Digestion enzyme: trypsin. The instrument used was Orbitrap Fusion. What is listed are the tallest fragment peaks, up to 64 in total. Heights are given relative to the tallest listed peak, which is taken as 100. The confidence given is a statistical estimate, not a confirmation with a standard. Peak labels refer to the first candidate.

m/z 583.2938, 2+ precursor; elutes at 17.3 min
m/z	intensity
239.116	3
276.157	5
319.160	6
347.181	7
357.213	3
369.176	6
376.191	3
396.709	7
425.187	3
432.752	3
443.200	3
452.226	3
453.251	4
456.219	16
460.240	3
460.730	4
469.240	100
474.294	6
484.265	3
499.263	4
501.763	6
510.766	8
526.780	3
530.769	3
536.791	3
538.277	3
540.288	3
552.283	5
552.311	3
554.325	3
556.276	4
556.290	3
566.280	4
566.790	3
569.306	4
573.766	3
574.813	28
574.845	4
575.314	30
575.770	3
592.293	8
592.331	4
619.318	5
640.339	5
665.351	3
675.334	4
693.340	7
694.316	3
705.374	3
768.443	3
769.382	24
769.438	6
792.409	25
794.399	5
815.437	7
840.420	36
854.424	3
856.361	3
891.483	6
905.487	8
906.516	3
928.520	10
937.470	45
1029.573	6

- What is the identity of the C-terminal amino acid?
  Lysine (K).

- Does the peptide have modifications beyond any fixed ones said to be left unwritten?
  No.

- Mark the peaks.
  319.160 is y3, 369.176 is internal-PAEA, 376.191 is y7-18^2, 456.219 is y4, 460.730 is y9-17^2, 469.240 is y9^2, 569.306 is y5, 619.318 is internal-PAEAIH, 640.339 is y6, 769.382 is y7, 840.420 is y8, 937.470 is y9

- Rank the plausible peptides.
  * DIPAEAIHGDK	0.99

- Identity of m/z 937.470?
  Peak at m/z 937.470, assigned y9: the last 9 residues (PAEAIHGDK), charge 1+.

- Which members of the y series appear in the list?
  y3, y4, y5, y6, y7, y8 and y9.

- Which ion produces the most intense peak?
  The identity of the m/z 469.240 peak is y9^2: the last 9 residues (PAEAIHGDK), charge 2+.

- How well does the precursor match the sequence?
  Calc. m/z 583.2960, error -3.8 ppm.